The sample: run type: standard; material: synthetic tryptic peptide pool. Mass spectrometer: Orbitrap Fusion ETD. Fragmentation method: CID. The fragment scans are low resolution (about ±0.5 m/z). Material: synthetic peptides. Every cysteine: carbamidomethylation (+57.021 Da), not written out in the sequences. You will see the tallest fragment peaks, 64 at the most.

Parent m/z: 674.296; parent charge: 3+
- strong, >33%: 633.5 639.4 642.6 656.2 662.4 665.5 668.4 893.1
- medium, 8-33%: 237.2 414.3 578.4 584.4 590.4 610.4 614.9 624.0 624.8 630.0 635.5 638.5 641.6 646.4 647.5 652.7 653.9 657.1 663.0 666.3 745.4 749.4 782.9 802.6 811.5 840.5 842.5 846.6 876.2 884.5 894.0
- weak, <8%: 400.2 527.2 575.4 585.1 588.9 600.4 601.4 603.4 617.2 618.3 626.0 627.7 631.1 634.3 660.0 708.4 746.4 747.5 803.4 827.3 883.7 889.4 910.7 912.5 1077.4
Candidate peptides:
* VHTGESPHVCGDCGKFFS [confident]
Mods: only the fixed ones
Elemental formula: C86H125N25O28S2
Monoisotopic mass: 2019.8567 Da
Backbone bonds with an ion: 9 of 17
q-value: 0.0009
Precursor neutral mass: 2019.866 Da
Interpreted peaks:
b2+ 237.2
y3+ 400.2
y10++ 588.9
b12-H2O++ 630.0
y17+++ 641.6
precursor-H2O+++ 668.4
b7+ 708.4
y6+ 745.4
y13++ 749.4
b15-H2O++ 802.6
b15++ 811.5
y15++ 842.5
y16++ 893.1
y9+ 1077.4